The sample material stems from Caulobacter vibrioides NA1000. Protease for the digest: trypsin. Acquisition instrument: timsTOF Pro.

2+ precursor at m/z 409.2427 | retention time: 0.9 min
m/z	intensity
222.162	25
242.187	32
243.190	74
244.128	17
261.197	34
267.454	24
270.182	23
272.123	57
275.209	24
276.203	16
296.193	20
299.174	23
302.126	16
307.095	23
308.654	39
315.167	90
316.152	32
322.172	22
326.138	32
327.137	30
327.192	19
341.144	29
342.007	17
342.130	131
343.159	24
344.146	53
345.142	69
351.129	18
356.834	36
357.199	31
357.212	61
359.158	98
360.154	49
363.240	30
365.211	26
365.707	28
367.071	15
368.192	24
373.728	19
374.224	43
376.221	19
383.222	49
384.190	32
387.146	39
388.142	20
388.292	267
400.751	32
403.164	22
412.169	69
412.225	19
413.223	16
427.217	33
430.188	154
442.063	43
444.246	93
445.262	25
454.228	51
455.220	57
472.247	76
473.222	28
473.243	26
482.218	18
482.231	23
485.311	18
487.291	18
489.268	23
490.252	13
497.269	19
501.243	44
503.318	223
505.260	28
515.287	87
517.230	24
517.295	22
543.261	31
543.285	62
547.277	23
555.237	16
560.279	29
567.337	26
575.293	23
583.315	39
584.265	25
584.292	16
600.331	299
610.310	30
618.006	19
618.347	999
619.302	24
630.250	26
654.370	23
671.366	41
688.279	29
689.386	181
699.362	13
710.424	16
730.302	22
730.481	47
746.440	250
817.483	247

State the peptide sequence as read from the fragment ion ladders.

The precursor is at m/z 409.2427, its charge is 2+, and its neutral mass is 816.471 Da.

Series: y; read from: C-terminus; start: water plus a proton (19.018):
y2 275.209: +256.191 = possibly K + K
y3 388.292: +113.083 = L/I
y4 503.318: +115.026 = D
y5 618.347: +115.029 = D
y6 746.440: +128.093 = K
From the final y ion to the full peptide (MH+): 71.04 = A

The b series goes from the N-terminus, and its starting value is a proton (1.007):
b 315.167: +314.160 = a gap that could be K + W
b 430.188: +115.021 = D
b 543.285: +113.097 = L/I
b 671.366: +128.081 = K
Going from the last b ion to the whole peptide (MH+ minus water): 128.10 = K

The peptide AKDDLKK is the match, with a theoretical mass of 816.471 Da. Caveat: nothing in these steps tells L from I.

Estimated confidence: confident, 99%
Assignments: 242.187 internal LK; 244.128 internal KD; 275.209 y2+; 315.167 b3+; 344.146 internal DDL; 357.212 internal DLK; 359.158 internal KDD; 365.211 y6-NH3++; 373.728 y6++; 388.292 y3+; 430.188 b4+; 485.311 y4-H2O+; 503.318 y4+; 543.285 b5+; 600.331 y5-H2O+; 618.347 y5+; 671.366 b6+; 746.440 y6+; 817.483 p+